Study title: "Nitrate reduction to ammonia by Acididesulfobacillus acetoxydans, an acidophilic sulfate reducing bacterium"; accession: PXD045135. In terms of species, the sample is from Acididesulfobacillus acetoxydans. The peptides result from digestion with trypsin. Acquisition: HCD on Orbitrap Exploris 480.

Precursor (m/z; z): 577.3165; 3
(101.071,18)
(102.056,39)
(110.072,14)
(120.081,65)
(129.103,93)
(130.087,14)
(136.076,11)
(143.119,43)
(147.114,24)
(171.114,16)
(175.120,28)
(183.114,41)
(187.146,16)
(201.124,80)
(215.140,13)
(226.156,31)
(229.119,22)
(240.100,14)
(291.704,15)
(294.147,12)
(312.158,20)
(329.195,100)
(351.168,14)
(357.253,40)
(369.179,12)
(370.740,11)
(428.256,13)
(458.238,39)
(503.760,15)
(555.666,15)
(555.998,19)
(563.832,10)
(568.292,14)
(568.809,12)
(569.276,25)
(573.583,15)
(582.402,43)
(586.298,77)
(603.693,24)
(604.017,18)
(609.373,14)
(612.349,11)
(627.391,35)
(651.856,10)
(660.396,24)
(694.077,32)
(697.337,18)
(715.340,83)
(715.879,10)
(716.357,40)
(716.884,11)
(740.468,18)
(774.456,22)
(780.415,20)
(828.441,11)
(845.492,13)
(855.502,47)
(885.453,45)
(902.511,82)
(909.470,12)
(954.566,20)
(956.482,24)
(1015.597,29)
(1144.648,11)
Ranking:
1. KGVLQTFAGLEQEPGR 0.99
Monoisotopic mass: 1728.9159 Da; Mass error: +6.8 ppm; Bonds covered: 9 of 15; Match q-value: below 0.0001; Observed mass: 1728.928 Da
Explained peaks: {"329.195": "y3", "715.340": "y6", "902.511": "b9", "586.298": "y5", "120.081": "imm(F)", "885.453": "y8", "143.119": "GL-CO internal", "458.238": "y4", "102.056": "imm(E)", "627.391": "b6", "1015.597": "b10", "175.120": "y1", "569.276": "y5-NH3", "956.482": "y9", "774.456": "b7", "101.071": "imm(Q)", "697.337": "y6-H2O", "171.114": "GL internal", "609.373": "b6-H2O", "568.292": "y5-H2O", "845.492": "b8", "1144.648": "b11"}